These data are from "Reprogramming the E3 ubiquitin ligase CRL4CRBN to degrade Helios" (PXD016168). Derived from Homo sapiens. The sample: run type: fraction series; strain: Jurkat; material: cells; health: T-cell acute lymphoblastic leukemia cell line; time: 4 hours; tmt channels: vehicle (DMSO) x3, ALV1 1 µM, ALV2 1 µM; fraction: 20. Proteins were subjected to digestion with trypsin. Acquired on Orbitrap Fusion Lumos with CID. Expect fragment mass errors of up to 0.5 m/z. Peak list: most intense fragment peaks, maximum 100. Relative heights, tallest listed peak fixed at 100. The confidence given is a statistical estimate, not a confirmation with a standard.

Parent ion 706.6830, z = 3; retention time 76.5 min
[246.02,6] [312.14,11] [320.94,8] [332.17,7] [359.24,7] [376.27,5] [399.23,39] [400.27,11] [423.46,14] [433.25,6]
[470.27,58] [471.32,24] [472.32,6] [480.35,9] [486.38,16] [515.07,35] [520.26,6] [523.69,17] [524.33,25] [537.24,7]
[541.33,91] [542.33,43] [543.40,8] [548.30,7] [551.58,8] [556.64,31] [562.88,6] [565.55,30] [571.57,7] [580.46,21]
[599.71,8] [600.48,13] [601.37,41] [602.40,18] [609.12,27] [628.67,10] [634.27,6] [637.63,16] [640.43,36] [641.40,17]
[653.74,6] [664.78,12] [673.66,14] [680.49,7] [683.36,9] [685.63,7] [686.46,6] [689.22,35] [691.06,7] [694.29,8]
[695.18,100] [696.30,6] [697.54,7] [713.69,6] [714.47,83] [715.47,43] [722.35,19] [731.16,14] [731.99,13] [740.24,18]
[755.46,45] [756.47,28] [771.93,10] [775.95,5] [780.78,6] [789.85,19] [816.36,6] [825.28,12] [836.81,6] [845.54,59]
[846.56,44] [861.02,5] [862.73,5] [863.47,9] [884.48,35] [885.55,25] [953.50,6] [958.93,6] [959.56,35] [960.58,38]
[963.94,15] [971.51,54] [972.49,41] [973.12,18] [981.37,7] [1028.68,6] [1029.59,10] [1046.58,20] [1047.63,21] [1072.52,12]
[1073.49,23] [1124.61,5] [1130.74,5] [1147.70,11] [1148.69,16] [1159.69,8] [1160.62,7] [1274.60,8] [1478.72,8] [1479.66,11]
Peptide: (tmt)-ELELMNSTSEDVAASHR
Confidence: 99%
Chemical formula: C84[13C]4H145N24[15N]O33S | Calculated mass: 2117.0262 Da | Precursor mass error: +0.5 ppm | Matched intensity: 56% | Backbone bonds with an ion: 14 of 16 | Protein: Zinc finger BED domain-containing protein 4 (ZBED4, O75132) | Location: 1032-1048 | Organism: Homo sapiens | Precursor neutral mass: 2117.027 Da
Fragment ions: 312.14 is y2+; 320.94 is y6++; 359.24 is b1+; 399.23 is y3+; 400.27 is y3+ M+1; 423.46 is b5++; 470.27 is y4+; 471.32 is y4+ M+1; 480.35 is b6++; 486.38 is y9++; 524.33 is y5-NH3+; 541.33 is y5+; 542.33 is y5+ M+1; 565.55 is b8-H2O++; 580.46 is y11++; 601.37 is b3+; 602.40 is b3+ M+1; 637.63 is y12++; 640.43 is y6+; 641.40 is y6+ M+1; 714.47 is b4+; 715.47 is b4+ M+1; 740.24 is b11++; 755.46 is y7+; 756.47 is y7+ M+1; 789.85 is b12++; 825.28 is b13++; 845.54 is b5+; 884.48 is y8+; 885.55 is y8+ M+1; 953.50 is y9-H2O+; 959.56 is b6+; 971.51 is y9+; 1029.59 is b7-NH3+; 1046.58 is b7+; 1072.52 is y10+; 1147.70 is b8+; 1159.69 is y11+; 1478.72 is b11+